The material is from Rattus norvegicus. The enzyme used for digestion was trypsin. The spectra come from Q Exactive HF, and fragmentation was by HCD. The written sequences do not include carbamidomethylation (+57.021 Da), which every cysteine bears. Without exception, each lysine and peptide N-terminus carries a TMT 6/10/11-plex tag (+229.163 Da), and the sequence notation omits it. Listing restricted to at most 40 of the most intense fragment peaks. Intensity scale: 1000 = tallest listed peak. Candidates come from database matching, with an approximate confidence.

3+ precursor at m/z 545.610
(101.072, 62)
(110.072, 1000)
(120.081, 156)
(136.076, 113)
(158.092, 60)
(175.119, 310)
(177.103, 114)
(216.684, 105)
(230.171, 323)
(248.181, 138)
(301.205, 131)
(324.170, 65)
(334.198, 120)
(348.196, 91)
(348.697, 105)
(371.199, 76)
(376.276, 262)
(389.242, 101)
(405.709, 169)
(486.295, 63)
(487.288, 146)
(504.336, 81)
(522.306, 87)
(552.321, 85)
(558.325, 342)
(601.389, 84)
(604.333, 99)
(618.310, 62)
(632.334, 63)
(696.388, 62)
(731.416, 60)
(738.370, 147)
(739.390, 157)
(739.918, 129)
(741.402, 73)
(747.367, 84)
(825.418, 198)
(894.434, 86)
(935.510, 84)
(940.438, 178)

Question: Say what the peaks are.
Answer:
175.119  y1
747.367  y6
894.434  y7
604.333  b3
741.402  b4
371.199  b4++
158.092  y1-NH3
101.072  imm. Q
110.072  imm. H
120.081  imm. F
230.171  whole tag

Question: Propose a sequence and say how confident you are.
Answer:
1. CLTHFEVSEQR (99%)